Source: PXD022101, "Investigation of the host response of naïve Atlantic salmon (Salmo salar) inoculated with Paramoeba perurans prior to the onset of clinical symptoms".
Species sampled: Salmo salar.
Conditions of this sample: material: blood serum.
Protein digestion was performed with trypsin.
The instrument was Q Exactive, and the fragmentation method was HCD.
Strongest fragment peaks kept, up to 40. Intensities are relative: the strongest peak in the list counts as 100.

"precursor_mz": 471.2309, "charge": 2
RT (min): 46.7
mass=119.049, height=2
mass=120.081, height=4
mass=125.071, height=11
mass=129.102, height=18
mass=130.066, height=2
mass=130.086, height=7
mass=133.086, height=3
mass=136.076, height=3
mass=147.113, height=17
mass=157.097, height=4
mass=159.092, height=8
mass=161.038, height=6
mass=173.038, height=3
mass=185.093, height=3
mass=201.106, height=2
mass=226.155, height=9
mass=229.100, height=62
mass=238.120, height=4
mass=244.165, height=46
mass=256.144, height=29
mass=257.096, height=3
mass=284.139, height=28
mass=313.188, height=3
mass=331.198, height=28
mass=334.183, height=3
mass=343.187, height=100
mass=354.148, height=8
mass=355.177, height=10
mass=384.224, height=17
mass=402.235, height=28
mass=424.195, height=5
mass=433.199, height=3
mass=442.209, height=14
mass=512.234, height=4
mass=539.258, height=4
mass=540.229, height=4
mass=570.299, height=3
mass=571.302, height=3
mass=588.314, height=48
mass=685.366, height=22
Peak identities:
129.10  y1-H2O
130.09  y1-NH3
147.11  y1
157.10  internal-SP-CO
159.09  imm(W)
185.09  internal-SP
226.16  y2-H2O
229.10  a2
244.17  y2
256.14  internal-PW-CO
257.10  b2
284.14  internal-PW
313.19  y3-H2O
331.20  y3
334.18  y6-H2O^2
343.19  y6^2
354.15  b3
355.18  internal-PWA
384.22  y4-H2O
402.24  y4
442.21  internal-PWAS
512.23  a4
539.26  internal-PWASP
540.23  b4
570.30  y5-H2O
588.31  y5
685.37  y6
Candidates:
  C(pyrocam)LPWASPK: 0.75